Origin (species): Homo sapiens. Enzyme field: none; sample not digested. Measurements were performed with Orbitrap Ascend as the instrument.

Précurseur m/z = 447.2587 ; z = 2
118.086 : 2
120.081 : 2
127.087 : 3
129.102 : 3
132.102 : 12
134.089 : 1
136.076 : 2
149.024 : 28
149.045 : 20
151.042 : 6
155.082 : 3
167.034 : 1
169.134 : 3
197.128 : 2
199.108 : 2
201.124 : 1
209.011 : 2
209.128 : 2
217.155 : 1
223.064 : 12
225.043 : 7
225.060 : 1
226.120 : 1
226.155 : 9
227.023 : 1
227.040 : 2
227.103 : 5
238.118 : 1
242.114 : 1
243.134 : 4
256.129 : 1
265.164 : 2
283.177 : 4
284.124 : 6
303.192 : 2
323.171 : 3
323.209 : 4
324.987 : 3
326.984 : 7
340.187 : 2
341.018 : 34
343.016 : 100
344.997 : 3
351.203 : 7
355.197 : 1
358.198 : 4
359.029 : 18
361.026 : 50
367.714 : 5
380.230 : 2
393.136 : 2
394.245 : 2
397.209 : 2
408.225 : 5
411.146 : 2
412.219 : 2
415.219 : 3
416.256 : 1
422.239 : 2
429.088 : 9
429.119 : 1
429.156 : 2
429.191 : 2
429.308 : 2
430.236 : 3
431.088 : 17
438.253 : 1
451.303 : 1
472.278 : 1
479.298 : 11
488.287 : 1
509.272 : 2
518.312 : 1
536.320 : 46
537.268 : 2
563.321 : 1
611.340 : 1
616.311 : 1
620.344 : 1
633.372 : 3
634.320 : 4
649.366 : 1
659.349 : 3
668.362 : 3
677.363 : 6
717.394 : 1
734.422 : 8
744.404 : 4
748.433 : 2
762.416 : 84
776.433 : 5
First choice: KPGPVGPEL (confident, 99%)
Mass error: +1.2 ppm; Backbone bonds with an ion: 7 of 8; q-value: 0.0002; Species: Homo sapiens; Observed mass: 892.503 Da
Annotated peaks:
132.102  y1
358.198  y3
415.219  y4
611.340  y6
668.362  y7
226.155  b2
283.177  b3
380.230  b4
479.298  b5
536.320  b6
633.372  b7
762.416  b8
243.134  y2-H2O
340.187  y3-H2O
397.209  y4-H2O
209.128  b2-NH3
265.164  b3-H2O
518.312  b6-H2O
744.404  b8-H2O
451.303  a5
734.422  a8
438.253  precursor-H2O++
284.124  int GPE
351.203  int PGPV
408.225  int PGPVG